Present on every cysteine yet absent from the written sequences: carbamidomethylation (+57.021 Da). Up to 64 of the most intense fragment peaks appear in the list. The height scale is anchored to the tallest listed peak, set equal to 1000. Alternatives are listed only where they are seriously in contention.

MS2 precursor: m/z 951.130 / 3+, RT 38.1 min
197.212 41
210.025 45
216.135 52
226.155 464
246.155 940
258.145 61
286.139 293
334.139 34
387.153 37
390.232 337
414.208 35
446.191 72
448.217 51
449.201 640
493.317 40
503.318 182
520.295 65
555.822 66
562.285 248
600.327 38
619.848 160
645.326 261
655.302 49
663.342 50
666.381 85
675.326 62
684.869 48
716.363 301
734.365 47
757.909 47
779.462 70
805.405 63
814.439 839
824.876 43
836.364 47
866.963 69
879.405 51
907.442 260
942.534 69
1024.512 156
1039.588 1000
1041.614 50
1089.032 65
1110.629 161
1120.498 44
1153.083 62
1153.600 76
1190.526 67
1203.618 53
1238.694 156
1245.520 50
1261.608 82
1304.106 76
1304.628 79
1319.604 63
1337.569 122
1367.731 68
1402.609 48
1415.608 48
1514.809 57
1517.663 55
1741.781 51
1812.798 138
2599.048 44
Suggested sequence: SKDDTKEGEEAFFEGAAPKPAVVSDAR
Reliability: 0.99
PTMs: none
Chemical formula: C123H191N33O45
Bonds covered: 16 of 26
Protein match: 60S ribosomal protein L6 (PTTT1_LOCUS46281, A0A8J9TCI9)
Species: Phaeodactylum tricornutum
Observed mass: 2850.368 Da
Marked peaks: b2 (216.135); int PK (226.155); y2 (246.155); int KE (258.145); int FEG (334.139); int GEEA (387.153); b4 (446.191); y4 (448.217); int PKPAV (493.317); y10 2+ (520.295); y11 2+ (555.822); y13 2+ (619.848); b6 (675.326); y15 2+ (757.909); y8 (814.439); y17 2+ (866.963); y9 (942.534); y20 2+ (1024.512); y10 (1039.588); y21 2+ (1089.032); y11 (1110.629); y22 2+ (1153.083); b11 (1190.526); y23 2+ (1203.618); y13 (1238.694); b12 (1337.569); y14 (1367.731); y15 (1514.809); b16 (1741.781); b17 (1812.798)

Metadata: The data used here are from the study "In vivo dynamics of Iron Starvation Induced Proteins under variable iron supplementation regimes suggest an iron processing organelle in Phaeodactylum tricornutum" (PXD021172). Organism: Phaeodactylum tricornutum. The sample: material: cells. Enzyme used for proteolysis: trypsin. Acquired on Q Exactive Plus.